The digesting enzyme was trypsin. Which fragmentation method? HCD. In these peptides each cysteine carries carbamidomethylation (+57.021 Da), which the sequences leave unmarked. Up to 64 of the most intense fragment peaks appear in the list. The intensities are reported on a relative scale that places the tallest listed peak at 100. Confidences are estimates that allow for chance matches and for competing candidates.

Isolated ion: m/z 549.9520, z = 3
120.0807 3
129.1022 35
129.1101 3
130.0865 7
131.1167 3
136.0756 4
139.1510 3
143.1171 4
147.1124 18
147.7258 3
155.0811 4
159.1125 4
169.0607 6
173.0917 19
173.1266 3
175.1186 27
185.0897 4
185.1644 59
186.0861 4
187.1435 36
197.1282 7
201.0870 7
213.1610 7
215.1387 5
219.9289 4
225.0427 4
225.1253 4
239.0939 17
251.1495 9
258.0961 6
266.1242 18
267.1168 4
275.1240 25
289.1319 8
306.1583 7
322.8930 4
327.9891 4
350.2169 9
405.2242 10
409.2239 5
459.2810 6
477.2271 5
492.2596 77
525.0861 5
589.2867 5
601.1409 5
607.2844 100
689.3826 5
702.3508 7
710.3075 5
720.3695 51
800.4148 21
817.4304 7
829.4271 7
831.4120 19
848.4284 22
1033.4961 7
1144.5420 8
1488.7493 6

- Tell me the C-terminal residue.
  R, that is, arginine.

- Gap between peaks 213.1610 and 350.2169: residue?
  With a residue mass of 137.0589, histidine (H) matches the gap of 137.0559.

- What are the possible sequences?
  VLHHQGQQLDSVMR [0.99]

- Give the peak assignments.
  y1 175.1186
a2 185.1644
internal-QG 186.0861
b2 213.1610
internal-LH 251.1495
internal-HQ 266.1242
internal-HH 275.1240
y2-17 289.1319
y2 306.1583
b3 350.2169
y3 405.2242
y4 492.2596
y5 607.2844
y6-18 702.3508
y6 720.3695
b7 800.4148
y7 848.4284
y9 1033.4961
y10-17 1144.5420